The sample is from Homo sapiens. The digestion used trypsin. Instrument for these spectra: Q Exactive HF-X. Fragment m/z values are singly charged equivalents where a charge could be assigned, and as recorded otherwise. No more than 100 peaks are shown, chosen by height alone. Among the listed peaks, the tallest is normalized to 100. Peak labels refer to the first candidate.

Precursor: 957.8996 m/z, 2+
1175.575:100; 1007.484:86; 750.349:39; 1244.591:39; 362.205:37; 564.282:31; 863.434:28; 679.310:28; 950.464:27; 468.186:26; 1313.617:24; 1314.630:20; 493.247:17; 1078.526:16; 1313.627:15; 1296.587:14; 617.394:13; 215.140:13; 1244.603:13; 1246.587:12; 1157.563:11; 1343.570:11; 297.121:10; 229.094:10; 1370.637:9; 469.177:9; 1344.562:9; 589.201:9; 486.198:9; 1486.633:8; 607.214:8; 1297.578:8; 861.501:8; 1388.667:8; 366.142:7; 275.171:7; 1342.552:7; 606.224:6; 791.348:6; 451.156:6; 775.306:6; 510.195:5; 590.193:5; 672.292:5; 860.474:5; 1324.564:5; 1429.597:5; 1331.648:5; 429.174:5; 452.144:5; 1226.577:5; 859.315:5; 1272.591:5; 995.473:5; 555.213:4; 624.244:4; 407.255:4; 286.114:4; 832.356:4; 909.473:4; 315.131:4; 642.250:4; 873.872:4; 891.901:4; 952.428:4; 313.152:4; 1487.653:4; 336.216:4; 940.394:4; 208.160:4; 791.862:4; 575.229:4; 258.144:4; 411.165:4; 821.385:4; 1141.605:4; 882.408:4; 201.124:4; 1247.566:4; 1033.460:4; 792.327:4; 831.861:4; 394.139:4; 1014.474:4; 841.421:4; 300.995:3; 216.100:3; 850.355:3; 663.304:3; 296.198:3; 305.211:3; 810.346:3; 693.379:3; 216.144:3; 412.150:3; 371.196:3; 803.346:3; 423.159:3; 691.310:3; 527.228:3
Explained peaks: y2 +QK = 275.171 | y3 +S = 362.205 | y4 +M = 493.247 | y5 +A = 564.282 | y6 +D = 679.310 | y7 +A = 750.349 | y8 +L = 863.434 | y9 +S = 950.464 | y10 +G = 1007.484 | y11 +A = 1078.526 | y12 +P = 1175.575 | y14 +SS(+79.97) = 1429.597 | y15 +G = 1486.633 | b3 +EAN = 315.131 | b4 +N = 429.174 | b5 +G = 486.198 | y2-17 = 258.144 | y12-18 = 1157.563 | y13-98 = 1244.591 | y16-17^2 = 792.327 | b3-18 = 297.121 | b4-18 = 411.165 | b4-17 = 412.150 | b5-18 = 468.186 | b6-18 = 555.213 | b7-98 = 642.250 | b9-98 = 810.346 | int(SL) = 201.124 | int(SQ) = 216.100 | int(NN) = 229.094 | int(NNG) = 286.114 | int(PAGS) = 313.152 | int(LADA) = 371.196 | y15+i = 1487.653
Best hit: EANNGSS(+79.97)PAGSLADAMSQK
Est. probability: 98%
Elemental formula: C72H120N23O34PS
Calculated monoisotopic mass: 1913.7826 Da
Matched intensity: 59%
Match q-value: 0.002
From protein: Signal transducer and activator of transcription 5B (STAT5B, P51692)
Measured neutral mass: 1913.785 Da
Residues whose order the peaks leave open: E1-N3, S6-S7, Q18-K19